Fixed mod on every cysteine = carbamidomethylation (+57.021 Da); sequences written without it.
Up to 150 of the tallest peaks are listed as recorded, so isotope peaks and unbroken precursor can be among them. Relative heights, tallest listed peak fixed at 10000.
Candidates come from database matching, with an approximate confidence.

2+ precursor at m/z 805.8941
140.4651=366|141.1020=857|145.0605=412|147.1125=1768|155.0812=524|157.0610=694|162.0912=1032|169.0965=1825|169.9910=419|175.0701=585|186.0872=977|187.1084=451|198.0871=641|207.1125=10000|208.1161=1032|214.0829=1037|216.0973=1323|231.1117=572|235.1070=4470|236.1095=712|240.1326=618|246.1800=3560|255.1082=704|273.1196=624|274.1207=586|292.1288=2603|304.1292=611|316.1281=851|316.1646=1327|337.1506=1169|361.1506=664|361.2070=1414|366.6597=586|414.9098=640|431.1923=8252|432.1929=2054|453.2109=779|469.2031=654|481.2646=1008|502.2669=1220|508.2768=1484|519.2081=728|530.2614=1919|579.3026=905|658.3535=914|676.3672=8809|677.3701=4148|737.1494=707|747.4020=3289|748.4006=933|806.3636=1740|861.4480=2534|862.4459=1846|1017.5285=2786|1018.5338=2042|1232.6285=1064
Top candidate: SFGSSQGVNAPAFDVK
Confidence: very high
Formula: C71H107N19O24
Mass error: +0.0 ppm
Share of listed intensity explained: 84%
Cleavages seen: 12 of 15
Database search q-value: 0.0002
Protein match: Dolichyl-diphosphooligosaccharide--protein glycosyltransferase subunit 2 (MMYC01_201796, A0A175WFB1)
Protein positions: 136-151
Neutral mass: 1609.774 Da
Ions assigned: 147.1125 is y1, 246.1800 is y2, 361.2070 is y3, 508.2768 is y4, 579.3026 is y5, 676.3672 is y6, 747.4020 is y7, 861.4480 is y8, 1017.5285 is y10, 1232.6285 is y12, 235.1070 is b2, 292.1288 is b3, 658.3535 is y6-H2O, 361.1506 is b4-H2O, 207.1125 is a2, 141.1020 is int(AP-CO), 145.0605 is int(GS), 157.0610 is int(SS-H2O), 169.0965 is int(AP), 175.0701 is int(SS), 186.0872 is int(QG), 198.0871 is int(SQ-H2O), 216.0973 is int(SQ), 240.1326 is int(APA), 255.1082 is int(SQG-H2O), 273.1196 is int(SQG), 316.1646 is int(PAF), 431.1923 is int(PAFD), 530.2614 is int(PAFDV), 208.1161 is a2+i, 236.1095 is b2+i, 432.1929 is int(PAFD)+i, 677.3701 is y6+i, 748.4006 is y7+i, 862.4459 is y8+i, 1018.5338 is y10+i

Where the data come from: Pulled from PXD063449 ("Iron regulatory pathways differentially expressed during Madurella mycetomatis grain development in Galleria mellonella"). Species sampled: Madurella mycetomatis. Protein digestion was performed with trypsin. The peptide ions were fragmented by HCD; the mass spectrometer was Q Exactive.